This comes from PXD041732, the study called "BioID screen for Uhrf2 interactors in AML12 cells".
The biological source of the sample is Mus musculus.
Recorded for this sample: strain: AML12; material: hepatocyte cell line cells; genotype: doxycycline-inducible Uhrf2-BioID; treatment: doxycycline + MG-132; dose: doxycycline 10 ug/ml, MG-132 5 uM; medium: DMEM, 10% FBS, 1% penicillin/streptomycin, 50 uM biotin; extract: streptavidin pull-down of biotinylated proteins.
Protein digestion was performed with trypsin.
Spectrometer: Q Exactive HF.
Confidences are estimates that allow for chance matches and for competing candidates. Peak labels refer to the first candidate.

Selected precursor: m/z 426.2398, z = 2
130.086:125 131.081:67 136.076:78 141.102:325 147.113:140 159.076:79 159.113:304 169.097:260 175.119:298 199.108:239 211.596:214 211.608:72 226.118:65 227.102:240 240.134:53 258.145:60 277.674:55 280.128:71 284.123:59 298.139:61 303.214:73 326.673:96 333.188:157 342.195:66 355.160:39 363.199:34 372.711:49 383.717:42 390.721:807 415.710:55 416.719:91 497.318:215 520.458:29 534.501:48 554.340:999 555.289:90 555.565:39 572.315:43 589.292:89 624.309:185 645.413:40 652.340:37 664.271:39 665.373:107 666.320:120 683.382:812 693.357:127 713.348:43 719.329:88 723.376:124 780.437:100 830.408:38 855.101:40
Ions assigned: 554.34 = y5 | 683.38 = y6 | 390.72 = y7 2+ | 141.10 = a2 | 169.10 = b2 | 227.10 = int. PE | 199.11 = int. PE-CO | 497.32 = y4 | 333.19 = y6-H2O 2+ | 147.11 = y1 | 130.09 = y1-NH3 | 665.37 = y6-H2O | 780.44 = y7 | 303.21 = y2 | 280.13 = b3-H2O | 342.20 = y6 2+ | 298.14 = b3 | 284.12 = int. PEG | 277.67 = y5 2+ | 355.16 = b4
Matches: {"APEGPPRK": "99%"}
Formula: C37H62N12O11
Precursor mass error: -1.2 ppm
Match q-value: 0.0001
Protein match: U3 small nucleolar RNA-associated protein 14 homolog A (Utp14a, Q640M1)
Organism: Mus musculus
Neutral mass: 850.465 Da
Residues whose order the peaks leave open: none